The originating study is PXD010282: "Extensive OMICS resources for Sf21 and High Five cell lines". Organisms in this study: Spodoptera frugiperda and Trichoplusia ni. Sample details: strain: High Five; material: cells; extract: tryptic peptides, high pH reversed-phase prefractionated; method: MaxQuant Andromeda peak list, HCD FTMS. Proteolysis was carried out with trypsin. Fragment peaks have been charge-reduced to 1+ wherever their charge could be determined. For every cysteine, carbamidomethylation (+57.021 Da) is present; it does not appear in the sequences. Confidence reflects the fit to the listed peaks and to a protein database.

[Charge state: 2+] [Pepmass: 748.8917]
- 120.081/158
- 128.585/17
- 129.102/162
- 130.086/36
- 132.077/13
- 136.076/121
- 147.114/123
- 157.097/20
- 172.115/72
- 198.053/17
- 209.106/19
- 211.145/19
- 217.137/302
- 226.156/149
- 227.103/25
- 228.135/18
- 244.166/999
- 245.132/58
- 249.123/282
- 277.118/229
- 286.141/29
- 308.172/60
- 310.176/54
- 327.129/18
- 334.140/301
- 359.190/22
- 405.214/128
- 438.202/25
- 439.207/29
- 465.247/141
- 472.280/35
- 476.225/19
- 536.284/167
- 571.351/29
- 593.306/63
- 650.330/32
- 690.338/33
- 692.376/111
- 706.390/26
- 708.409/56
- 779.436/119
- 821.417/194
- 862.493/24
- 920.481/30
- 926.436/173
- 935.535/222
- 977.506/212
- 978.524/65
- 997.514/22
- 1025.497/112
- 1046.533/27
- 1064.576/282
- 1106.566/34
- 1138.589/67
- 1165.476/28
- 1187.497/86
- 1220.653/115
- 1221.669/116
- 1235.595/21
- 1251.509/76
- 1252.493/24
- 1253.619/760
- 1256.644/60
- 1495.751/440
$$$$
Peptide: FEGVEGVAHVIDPK
Assignment confidence: firm, 99%
Runners-up: none
Precursor mass error: +1.2 ppm
Cleavages seen: 11 of 13
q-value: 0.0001
Protein match: Dynein heavy chain, cytoplasmic (LOC113503403, A0A7E5WLB6)
Protein positions: 2230-2243
Organism: Trichoplusia ni
Ions assigned:
mz,ion
120.081,imm. F
129.102,y_1-H2O
130.086,y_1-NH3
147.114,y_1
157.097,int(GV)
226.156,y_2-H2O
228.135,int(GVA)
244.166,y_2
249.123,a_2
277.118,b_2
286.141,int(EGV)
308.172,int(VAH)
334.140,b_3
359.190,y_3
465.247,int(HVID)
472.280,y_4
571.351,y_5
708.409,y_6
779.436,y_7
926.436,b_9
935.535,y_9
997.514,a_10
1025.497,b_10
1064.576,y_10
1138.589,b_11
1220.653,y_12
1235.595,b_12-H2O
1253.619,b_12